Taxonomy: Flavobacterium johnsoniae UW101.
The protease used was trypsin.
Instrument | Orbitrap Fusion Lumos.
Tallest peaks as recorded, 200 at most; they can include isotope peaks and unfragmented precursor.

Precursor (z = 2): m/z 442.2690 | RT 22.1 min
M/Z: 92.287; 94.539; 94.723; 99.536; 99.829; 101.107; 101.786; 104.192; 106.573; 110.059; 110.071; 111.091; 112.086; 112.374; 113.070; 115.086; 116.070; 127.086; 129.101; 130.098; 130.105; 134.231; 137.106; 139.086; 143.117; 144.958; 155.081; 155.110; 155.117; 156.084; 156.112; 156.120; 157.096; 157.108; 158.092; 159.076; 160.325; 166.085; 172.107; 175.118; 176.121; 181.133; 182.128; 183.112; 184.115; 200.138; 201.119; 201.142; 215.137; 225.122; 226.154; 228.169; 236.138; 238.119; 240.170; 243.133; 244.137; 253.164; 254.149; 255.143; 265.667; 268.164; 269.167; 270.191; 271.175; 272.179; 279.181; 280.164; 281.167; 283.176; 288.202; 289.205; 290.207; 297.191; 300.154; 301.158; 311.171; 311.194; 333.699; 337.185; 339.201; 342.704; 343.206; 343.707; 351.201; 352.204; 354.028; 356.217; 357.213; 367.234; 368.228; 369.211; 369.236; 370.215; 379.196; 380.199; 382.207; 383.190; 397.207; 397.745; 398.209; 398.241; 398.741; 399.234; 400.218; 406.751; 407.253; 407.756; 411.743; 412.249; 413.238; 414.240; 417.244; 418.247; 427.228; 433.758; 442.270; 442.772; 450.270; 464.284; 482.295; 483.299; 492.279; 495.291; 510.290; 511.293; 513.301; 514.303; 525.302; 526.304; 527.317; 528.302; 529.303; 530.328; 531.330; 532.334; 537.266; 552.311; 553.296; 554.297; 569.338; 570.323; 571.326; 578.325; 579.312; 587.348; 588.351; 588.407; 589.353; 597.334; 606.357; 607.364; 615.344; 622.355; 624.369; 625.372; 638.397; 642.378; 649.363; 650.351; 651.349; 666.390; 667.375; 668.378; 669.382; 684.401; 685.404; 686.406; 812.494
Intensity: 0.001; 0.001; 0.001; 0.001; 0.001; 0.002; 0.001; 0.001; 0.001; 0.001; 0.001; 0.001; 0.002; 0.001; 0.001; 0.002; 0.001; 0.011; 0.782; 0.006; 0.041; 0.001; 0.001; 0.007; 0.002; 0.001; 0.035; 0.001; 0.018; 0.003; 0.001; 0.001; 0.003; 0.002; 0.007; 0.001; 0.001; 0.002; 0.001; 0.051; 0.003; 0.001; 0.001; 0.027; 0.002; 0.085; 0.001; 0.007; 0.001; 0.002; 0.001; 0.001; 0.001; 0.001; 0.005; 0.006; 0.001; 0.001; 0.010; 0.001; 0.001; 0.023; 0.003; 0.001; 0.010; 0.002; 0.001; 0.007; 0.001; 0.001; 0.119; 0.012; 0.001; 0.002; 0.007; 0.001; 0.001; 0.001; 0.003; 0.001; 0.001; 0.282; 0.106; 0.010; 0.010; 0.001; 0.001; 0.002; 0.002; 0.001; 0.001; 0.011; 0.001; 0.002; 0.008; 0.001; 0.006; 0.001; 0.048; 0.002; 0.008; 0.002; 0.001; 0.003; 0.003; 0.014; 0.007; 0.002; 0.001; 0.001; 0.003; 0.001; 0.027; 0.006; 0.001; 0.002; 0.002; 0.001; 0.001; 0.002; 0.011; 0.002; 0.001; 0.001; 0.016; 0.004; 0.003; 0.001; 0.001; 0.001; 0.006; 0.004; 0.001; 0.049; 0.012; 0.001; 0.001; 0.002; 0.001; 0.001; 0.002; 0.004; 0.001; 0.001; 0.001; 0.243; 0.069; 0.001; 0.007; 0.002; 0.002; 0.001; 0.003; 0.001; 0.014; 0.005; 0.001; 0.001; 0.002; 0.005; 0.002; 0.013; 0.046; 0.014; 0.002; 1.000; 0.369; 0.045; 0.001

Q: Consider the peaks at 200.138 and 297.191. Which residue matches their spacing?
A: The spacing of 97.053 matches proline (P), whose residue mass is 97.053.

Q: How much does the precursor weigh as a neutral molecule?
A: Result 882.523 Da; calc: (m/z − 1.00728) × 2.

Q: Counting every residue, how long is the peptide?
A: A total of 8 residues.

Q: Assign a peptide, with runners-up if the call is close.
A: AKPGLELR (confident, 99%)

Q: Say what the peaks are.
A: 101.107 = imm. K, 112.086 = imm. R-NH3, 127.086 = internal PG-CO, 155.081 = internal PG, 156.084 = internal PG 13C, 157.108 = y1-H2O, 158.092 = y1-NH3, 175.118 = y1, 176.121 = y1 13C, 182.128 = b2-H2O, 183.112 = b2-NH3, 184.115 = b2-NH3 13C, 200.138 = b2, 201.142 = b2 13C, 215.137 = internal LE-CO, 225.122 = internal LE-H2O, 226.154 = internal KP, 243.133 = internal LE, 244.137 = internal LE 13C, 265.667 = y4++, 268.164 = internal PGL, 269.167 = internal PGL 13C, 270.191 = y2-H2O, 271.175 = y2-NH3, 272.179 = y2-NH3 13C, 279.181 = b3-H2O, 280.164 = b3-NH3, 281.167 = b3-NH3 13C, 283.176 = internal KPG, 288.202 = y2, 289.205 = y2 13C, 290.207 = y2 13C2, 297.191 = b3, 300.154 = internal GLE, 301.158 = internal GLE 13C, 333.699 = y6-H2O++, 337.185 = b4-NH3, 342.704 = y6++, 343.206 = y6++ 13C, 343.707 = y6++ 13C2, 356.217 = internal LEL, 397.207 = internal PGLE, 397.745 = y7-H2O++, 398.209 = internal PGLE 13C, 398.241 = y7-NH3++, 398.741 = y7-NH3++ 13C, 399.234 = y3-H2O, 400.218 = y3-NH3, 406.751 = y7++, 407.253 = y7++ 13C, 407.756 = y7++ 13C2, 413.238 = internal GLEL, 414.240 = internal GLEL 13C, 417.244 = y3, 418.247 = y3 13C, 433.758 = precursor-NH3++, 442.270 = precursor++, 442.772 = precursor++ 13C, 450.270 = b5-NH3, 510.290 = internal PGLEL, 511.293 = internal PGLEL 13C, 513.301 = y4-NH3, 514.303 = y4-NH3 13C, 530.328 = y4, 531.330 = y4 13C, 532.334 = y4 13C2, 569.338 = y5-H2O, 570.323 = y5-NH3, 571.326 = y5-NH3 13C, 578.325 = b6-H2O, 579.312 = b6-NH3, 587.348 = y5, 588.351 = y5 13C, 589.353 = y5 13C2, 666.390 = y6-H2O, 667.375 = y6-NH3, 668.378 = y6-NH3 13C, 669.382 = y6-NH3 13C2, 684.401 = y6, 685.404 = y6 13C, 686.406 = y6 13C2, 812.494 = y7

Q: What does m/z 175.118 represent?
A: m/z 175.118 is due to y1, that is, the last residue (R), charge 1+.

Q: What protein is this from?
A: DUF4861 domain-containing protein (Fjoh_3122, A5FF84), residues 79 to 86.